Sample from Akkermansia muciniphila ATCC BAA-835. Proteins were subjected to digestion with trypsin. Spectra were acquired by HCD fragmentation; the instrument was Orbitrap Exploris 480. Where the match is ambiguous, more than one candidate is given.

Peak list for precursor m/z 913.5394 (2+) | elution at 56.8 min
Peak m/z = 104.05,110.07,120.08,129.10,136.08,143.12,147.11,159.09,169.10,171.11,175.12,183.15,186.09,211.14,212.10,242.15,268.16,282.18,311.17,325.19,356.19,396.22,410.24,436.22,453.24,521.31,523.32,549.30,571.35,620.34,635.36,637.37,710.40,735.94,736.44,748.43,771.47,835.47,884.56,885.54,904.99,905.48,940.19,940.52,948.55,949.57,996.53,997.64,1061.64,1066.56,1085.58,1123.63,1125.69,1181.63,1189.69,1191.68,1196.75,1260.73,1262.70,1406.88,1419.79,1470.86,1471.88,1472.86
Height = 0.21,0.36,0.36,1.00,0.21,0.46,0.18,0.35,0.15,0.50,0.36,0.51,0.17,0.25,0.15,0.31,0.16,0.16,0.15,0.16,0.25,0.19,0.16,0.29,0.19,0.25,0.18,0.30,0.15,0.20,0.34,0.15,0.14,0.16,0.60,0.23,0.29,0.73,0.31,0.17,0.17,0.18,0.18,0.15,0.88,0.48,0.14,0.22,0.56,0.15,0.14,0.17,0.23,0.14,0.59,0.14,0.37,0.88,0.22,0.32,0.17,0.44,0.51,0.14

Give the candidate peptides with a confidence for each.
GIANPIAQILSLSM[+15.9949]LLR
Certainty: strong

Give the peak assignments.
y11 at 1260.73, y8 at 948.55, y7 at 835.47, y10 at 1189.69, y9 at 1061.64, int. PI-CO at 183.15, b2 at 171.11, a2 at 143.12, y13 at 1470.86, y1 at 175.12, y5 at 635.36, y13-CH4SO at 1406.88, b3 at 242.15, y8-CH4SO at 884.56, b6-NH3 at 549.30, b5-NH3 at 436.22, y7-CH4SO at 771.47, int. PI at 211.14, b4 at 356.19, y10-CH4SO at 1125.69, y6 at 748.43, y9-CH4SO at 997.64, M immonium at 104.05, b7-NH3 at 620.34, int. IANP at 396.22, b5 at 453.24, int. PIAQI at 523.32, int. AN at 186.09, y13++ at 735.94, int. NPI at 325.19, int. PIA at 282.18, int. PIAQ at 410.24, b7 at 637.37, int. NP at 212.10, y5-CH4SO at 571.35

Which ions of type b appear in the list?
b2, b3, b4, b5 and b7.

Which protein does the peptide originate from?
3-isopropylmalate dehydrogenase (leuB, B2UQ84), residues 301 to 317.